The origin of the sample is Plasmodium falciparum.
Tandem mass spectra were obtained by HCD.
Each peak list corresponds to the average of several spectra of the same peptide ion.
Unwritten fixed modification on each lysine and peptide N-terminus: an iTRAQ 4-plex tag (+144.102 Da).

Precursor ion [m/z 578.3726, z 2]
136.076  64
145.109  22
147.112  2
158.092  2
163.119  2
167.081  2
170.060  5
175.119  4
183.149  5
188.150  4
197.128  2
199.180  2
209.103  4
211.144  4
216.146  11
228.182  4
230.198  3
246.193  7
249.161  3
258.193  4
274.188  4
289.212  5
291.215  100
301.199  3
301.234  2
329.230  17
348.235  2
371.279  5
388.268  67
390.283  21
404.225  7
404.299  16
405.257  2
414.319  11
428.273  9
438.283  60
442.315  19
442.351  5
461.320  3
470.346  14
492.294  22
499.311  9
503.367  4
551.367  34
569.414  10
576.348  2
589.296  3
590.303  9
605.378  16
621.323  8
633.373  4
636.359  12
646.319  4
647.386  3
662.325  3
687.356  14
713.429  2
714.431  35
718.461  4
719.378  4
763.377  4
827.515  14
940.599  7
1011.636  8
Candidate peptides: {"ALLYIFK": 0.99}
PTMs: only the fixed ones; Bond coverage: 6 of 6
Peak labels:
imm Y	136.076
cleaved tag	145.109
a1	188.150
b1	216.146
y1-NH3	274.188
y1	291.215
a2	301.234
b2	329.230
a3	414.319
y2	438.283
b3	442.315
y3	551.367
b4	605.378
y4	714.431
b5	718.461
y5	827.515
y6	940.599